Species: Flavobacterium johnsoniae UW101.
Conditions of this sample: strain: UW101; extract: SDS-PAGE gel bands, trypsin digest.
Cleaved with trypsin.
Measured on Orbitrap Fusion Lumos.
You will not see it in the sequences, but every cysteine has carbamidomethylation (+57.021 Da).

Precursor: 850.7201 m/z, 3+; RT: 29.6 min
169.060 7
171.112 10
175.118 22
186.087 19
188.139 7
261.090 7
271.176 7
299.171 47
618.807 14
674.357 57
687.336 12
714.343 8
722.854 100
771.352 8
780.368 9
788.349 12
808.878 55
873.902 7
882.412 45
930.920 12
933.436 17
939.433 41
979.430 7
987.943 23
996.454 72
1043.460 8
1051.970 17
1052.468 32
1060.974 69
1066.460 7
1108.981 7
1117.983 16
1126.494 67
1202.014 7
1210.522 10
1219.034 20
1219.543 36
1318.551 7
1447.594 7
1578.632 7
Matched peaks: 175.118 -> y1 +R; 674.357 -> y6; 933.436 -> y9 +GSD; 618.807 -> y11++ +FR; 687.336 -> y12++ +H; 722.854 -> y13++ +A; 780.368 -> y14++ +D; 808.878 -> y15++ +G; 882.412 -> y16++ +F; 939.433 -> y17++ +N; 996.454 -> y18++ +N; 1060.974 -> y19++ +E; 1126.494 -> y20++ +M; 1219.034 -> y22++ +GQ; 171.112 -> b2 +IG; 299.171 -> b3 +Q; 714.343 -> y13-NH3++; 873.902 -> y16-NH3++; 930.920 -> y17-NH3++; 987.943 -> y18-NH3++; 1051.970 -> y19-H2O++; 1052.468 -> y19-NH3++; 1117.983 -> y20-NH3++; 1210.522 -> y22-NH3++; 271.176 -> a3; 186.087 -> internal-GQ; 261.090 -> internal-ME; 1219.543 -> y22++ iso1
Proposed peptides:
1. IGQMENNFGDAHFRGSDNGNTIR: confident
Modifications: none
Elemental formula: C105H160N36O37S
Theoretical neutral mass: 2549.1466 Da
Precursor mass error: -3.2 ppm
Matched intensity: 90%
Bond coverage: 15 of 22
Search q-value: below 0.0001
Order taken from the database: F13-R14, G15-D17, N18-I22